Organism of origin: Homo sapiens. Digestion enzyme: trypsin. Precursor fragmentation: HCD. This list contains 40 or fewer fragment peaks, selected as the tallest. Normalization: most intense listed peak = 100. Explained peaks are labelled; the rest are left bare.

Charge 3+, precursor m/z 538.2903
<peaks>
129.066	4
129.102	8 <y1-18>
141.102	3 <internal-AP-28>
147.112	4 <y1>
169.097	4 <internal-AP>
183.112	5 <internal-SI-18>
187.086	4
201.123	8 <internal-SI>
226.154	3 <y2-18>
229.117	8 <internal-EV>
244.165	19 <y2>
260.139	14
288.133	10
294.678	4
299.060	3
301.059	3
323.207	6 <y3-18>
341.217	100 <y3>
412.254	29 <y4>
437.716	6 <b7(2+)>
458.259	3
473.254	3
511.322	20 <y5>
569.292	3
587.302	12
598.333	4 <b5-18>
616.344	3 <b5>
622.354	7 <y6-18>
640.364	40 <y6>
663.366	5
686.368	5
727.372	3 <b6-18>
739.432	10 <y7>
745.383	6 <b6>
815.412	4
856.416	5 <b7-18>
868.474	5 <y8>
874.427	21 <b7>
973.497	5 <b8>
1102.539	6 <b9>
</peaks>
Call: (carb)-KPFSIEEVEVAPPK (confidence 0.99)
Modifications: carbamylation on the N-terminus
Formula: C74H117N17O23
Calculated monoisotopic mass: 1611.8508 Da
Precursor error: -1.1 ppm
Intensity explained: 82%
Stretches of unproven order: K1-I5